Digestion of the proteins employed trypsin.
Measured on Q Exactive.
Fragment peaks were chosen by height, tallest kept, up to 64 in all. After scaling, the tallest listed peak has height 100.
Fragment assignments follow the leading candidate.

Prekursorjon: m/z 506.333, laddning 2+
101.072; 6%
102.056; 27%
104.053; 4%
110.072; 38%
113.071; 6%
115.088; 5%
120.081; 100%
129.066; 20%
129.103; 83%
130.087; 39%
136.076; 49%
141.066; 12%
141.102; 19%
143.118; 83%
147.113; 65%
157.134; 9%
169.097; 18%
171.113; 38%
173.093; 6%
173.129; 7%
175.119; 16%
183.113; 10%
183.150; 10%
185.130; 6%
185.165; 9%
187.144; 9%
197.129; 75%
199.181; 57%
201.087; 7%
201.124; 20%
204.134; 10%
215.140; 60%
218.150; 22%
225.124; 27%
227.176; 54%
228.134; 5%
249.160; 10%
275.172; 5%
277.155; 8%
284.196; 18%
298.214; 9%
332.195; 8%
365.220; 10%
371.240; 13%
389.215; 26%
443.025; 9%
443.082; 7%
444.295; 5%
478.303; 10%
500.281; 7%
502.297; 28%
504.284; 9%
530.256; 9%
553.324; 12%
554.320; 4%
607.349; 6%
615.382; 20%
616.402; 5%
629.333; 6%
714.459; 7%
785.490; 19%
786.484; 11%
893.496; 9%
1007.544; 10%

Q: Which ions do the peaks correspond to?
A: {"y(1)-H2O": 129.103, "y(1)-NH3": 130.087, "y(1)": 147.113, "a(2)": 199.181, "y(2)": 204.134, "b(2)": 227.176, "internal LGG": 228.134, "y(3)": 275.172, "internal LAV": 284.196, "b(3)": 298.214, "y(4)": 332.195, "y(5)": 389.215, "y(6)": 502.297, "y(7)": 615.382, "y(8)": 714.459, "y(9)": 785.490}

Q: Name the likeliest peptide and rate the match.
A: ILAVILGGAGK [99%]